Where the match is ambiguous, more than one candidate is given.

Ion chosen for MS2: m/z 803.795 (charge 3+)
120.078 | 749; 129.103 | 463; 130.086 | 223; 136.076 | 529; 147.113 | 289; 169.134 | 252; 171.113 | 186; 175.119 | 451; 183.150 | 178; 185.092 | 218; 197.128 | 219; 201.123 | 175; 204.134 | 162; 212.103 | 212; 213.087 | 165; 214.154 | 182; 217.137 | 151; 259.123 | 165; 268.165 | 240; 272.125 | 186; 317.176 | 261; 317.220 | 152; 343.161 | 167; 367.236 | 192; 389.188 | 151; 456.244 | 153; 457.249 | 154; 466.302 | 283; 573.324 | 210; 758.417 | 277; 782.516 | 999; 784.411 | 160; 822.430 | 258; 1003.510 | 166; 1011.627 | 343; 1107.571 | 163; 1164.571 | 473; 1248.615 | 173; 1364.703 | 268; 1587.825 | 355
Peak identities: 129.103 [y1-H2O], 130.086 [y1-NH3], 147.113 [y1], 185.092 [b2-H2O], 204.134 [y2], 268.165 [int(PGL)], 272.125 [b3-H2O], 317.220 [y3], 343.161 [int(DGIG)], 367.236 [int(PGLV)], 466.302 [int(PGLVV)], 573.324 [b6], 782.516 [y8], 784.411 [b9-H2O], 1011.627 [y11]
Rank 1: TTSVALGTALPTDGIGTAPGLVVIGK [60%]

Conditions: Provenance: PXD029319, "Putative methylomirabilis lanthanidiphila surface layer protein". The sample was obtained from Candidatus Methylomirabilis lanthanidiphila. Protease for the digest: trypsin. Analysis was carried out on Q Exactive.